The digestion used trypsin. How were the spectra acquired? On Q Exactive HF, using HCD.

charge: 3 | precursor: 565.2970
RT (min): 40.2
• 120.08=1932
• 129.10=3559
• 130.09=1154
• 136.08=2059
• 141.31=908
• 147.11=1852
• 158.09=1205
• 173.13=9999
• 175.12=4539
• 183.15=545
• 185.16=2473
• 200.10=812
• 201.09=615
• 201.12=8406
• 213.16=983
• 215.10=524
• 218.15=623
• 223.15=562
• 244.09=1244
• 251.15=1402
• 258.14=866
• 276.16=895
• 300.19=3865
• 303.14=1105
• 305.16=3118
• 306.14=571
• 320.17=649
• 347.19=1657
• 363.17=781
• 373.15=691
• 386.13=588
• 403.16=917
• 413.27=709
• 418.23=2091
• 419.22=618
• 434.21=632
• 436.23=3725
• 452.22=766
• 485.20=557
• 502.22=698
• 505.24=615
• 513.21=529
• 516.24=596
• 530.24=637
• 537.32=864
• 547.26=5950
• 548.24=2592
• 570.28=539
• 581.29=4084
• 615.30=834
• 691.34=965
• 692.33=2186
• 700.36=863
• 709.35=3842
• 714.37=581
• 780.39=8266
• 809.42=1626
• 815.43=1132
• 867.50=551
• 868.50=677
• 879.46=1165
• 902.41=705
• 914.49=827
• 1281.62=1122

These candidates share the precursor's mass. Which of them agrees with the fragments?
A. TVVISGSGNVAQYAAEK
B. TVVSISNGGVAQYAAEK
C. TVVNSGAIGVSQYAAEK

Answer: A, TVVISGSGNVAQYAAEK. The b and y ions that match come to 14 for A, 12 for B and 8 for C.

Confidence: confident, 99%
Ions assigned: 129.10 (y1-H2O), 130.09 (y1-NH3), 136.08 (imm(Y)), 147.11 (y1), 173.13 (a2), 185.16 (internal VI-CO), 200.10 (internal AQ), 201.09 (internal AE), 201.12 (b2), 213.16 (internal VI), 258.14 (y2-H2O), 276.16 (y2), 300.19 (b3), 306.14 (internal YAA), 347.19 (y3), 363.17 (internal AQY), 413.27 (b4), 418.23 (y4), 434.21 (internal AQYA), 581.29 (y5), 691.34 (y6-H2O), 692.33 (y6-NH3), 709.35 (y6), 780.39 (y7), 815.43 (b9), 879.46 (y8), 914.49 (b10), 1281.62 (y13)